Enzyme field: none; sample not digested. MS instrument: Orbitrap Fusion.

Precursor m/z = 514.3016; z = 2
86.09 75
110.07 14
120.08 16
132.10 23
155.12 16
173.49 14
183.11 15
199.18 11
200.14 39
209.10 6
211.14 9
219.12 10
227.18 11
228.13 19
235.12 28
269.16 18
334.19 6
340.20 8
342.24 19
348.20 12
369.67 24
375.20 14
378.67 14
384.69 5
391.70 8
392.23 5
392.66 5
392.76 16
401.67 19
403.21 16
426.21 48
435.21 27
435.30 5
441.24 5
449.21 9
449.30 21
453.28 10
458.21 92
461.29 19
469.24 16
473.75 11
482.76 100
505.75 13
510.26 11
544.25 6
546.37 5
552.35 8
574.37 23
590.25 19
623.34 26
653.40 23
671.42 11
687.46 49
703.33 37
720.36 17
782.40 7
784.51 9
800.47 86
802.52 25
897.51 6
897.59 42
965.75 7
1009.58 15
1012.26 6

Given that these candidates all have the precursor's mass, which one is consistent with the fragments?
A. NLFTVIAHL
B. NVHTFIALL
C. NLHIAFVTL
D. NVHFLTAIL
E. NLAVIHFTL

Option A, NLFTVIAHL.

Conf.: 0.99
Fragment annotation:
| m/z | ion |
|---|---|
| 132.10 | y1 |
| 269.16 | y2 |
| 340.20 | y3 |
| 453.28 | y4 |
| 552.35 | y5 |
| 653.40 | y6 |
| 800.47 | y7 |
| 228.13 | b2 |
| 375.20 | b3 |
| 200.14 | a2 |
| 86.09 | immonium L/I |
| 110.07 | immonium H |
| 120.08 | immonium F |